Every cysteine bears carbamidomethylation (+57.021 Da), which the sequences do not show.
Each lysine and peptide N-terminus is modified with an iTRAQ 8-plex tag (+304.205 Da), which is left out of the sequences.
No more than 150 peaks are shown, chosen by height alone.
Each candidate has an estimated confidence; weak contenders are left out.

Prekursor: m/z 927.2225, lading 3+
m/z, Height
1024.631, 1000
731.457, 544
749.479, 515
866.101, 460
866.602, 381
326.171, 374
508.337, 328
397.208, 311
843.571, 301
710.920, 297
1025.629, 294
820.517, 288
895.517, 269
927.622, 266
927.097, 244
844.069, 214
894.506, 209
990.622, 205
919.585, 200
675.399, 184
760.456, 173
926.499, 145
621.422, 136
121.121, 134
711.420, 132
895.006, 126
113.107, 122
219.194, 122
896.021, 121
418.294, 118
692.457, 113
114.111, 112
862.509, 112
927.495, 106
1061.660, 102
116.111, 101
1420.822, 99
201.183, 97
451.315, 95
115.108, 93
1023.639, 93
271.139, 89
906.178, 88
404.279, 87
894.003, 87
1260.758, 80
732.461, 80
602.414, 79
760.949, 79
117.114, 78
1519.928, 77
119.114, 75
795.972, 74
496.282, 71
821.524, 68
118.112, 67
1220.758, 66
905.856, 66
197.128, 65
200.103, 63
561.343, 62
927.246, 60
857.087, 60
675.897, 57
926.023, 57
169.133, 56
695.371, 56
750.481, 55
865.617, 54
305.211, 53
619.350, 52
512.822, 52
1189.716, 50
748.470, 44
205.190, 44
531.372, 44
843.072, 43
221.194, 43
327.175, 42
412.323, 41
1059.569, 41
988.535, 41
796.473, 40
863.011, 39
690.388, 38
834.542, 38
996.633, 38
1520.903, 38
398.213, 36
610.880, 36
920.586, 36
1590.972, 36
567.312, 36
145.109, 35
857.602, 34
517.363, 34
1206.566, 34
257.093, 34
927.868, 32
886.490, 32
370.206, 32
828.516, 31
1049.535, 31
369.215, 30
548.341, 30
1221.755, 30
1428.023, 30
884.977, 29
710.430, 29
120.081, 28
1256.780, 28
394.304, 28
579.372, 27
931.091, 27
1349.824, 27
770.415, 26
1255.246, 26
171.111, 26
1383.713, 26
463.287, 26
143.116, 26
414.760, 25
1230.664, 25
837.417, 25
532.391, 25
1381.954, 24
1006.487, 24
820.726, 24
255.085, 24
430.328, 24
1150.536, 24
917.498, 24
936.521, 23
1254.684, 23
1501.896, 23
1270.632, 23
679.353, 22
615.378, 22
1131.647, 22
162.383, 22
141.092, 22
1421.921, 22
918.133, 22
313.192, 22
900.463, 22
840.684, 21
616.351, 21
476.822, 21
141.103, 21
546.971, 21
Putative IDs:
#1 IALEPPVPVEAVAQAAVAGALGK	confident
Mods: only the fixed ones
Formula: C113[13C]14H215N31[15N]2O35
Theoretical neutral mass: 2778.6469 Da
Intensity explained: 48%
Cleavages seen: 18 of 22
Protein's organism: Phaeodactylum tricornutum
Measured neutral mass: 2778.646 Da
Peak assignments: y1 (451.315) | y2 (508.337) | y3 (621.422) | y4 (692.457) | y5 (749.479) | y6 (820.517) | y7 (919.585) | y8 (990.622) | y9 (1061.660) | y10 (1189.716) | y11 (1260.758) | b1 (418.294) | b3 (602.414) | b4 (731.457) | b5 (828.516) | b7 (1024.631) | b9 (1220.758) | b11 (1420.822) | b12-H2O (1501.896) | a7 (996.633) | internal AV-CO (143.116) | internal PV-CO (169.133) | internal AV (171.111) | internal PV (197.128) | internal AQ (200.103) | internal AQA (271.139) | internal PVE (326.171) | internal AVAQ (370.206) | internal PVEA (397.208) | internal PVEAVA (567.312) | tag ion (305.211) | reporter ion (113.107) | reporter ion (114.111) | reporter ion (115.108) | reporter ion (116.111) | reporter ion (117.114) | reporter ion (118.112) | reporter ion (119.114) | reporter ion (121.121) | internal PVE 13C (327.175) | internal PVEA 13C (398.213) | b4 13C (732.461) | y5 13C (750.481) | y6 13C (821.524) | y7 13C (920.586) | b7 13C (1025.629) | b9 13C (1221.755)

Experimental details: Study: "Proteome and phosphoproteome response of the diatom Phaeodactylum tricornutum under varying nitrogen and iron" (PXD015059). This one is from Phaeodactylum tricornutum. The sample: material: cells. Digestion protease: trypsin. Instrument of acquisition: LTQ Orbitrap Velos.